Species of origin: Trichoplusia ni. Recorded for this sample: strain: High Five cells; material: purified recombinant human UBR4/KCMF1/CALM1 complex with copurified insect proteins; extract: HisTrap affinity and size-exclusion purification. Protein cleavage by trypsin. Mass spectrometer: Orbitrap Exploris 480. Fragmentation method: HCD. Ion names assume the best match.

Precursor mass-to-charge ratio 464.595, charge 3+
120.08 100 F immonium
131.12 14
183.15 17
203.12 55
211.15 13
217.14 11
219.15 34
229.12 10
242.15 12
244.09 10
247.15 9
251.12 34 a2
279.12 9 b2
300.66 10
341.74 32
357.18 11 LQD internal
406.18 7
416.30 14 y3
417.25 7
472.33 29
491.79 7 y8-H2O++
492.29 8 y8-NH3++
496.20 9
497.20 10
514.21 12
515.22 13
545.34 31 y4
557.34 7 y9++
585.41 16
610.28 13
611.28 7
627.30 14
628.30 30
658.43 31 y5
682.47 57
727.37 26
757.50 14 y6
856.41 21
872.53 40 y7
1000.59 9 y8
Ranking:
1) FMLQDVIELRK | secure, 99%
Calculated mass: 1390.7643 Da | Explained intensity: 39% | Cleavages seen: 7 of 10 | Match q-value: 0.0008 | Species: Trichoplusia ni | Stretches of unproven order: F1-M2, L9-K11